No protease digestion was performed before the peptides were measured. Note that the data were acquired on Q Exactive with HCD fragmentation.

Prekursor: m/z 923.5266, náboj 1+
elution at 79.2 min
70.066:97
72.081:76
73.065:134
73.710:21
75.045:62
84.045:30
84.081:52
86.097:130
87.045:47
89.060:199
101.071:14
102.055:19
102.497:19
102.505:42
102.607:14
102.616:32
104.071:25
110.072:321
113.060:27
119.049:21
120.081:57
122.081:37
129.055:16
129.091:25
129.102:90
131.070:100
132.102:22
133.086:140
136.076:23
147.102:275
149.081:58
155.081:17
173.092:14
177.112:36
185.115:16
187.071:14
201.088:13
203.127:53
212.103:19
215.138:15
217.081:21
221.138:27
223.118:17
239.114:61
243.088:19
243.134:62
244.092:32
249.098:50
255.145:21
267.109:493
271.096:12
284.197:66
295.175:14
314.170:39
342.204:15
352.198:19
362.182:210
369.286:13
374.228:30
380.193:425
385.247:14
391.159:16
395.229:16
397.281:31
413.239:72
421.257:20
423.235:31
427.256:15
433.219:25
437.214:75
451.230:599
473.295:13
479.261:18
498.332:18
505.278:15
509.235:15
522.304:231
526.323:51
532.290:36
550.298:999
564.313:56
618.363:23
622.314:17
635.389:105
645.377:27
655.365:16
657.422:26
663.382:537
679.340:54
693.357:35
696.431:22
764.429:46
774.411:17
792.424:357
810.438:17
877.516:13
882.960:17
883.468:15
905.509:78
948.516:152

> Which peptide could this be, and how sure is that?
1) HEIAVLEL [0.90]

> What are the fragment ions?
72.081 imm(V) | 84.045 imm(E-18) | 86.097 imm(L/I) | 102.055 imm(E) | 110.072 imm(H) | 132.102 y_1 | 239.114 a_2 | 243.134 y_2-18 | 267.109 b_2 | 284.197 internal IAV | 314.170 internal EIA | 342.204 internal VLE | 352.198 a_3 | 374.228 y_3 | 380.193 b_3 | 397.281 internal IAVL | 413.239 internal EIAV | 423.235 a_4 | 433.219 b_4-18 | 451.230 b_4 | 473.295 y_4 | 522.304 a_5 | 526.323 y_5-18 | 532.290 b_5-18 | 550.298 b_5 | 635.389 a_6 | 645.377 b_6-18 | 657.422 y_6 | 663.382 b_6 | 764.429 a_7 | 774.411 b_7-18 | 792.424 b_7 | 905.509 precursor-18

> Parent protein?
Serine/threonine-protein kinase 17A (STK17A, Q9UEE5), residues 107 to 114; number of other genes with the same peptide: 1.

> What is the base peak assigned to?
m/z 550.298 is due to b_5, that is, the first 5 residues (HEIAV), charge 1+.

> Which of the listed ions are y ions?
y1, y3, y4 and y6.

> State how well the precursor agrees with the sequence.
The theoretical value, m/z 923.5197, yields a relative error of +7.5 ppm.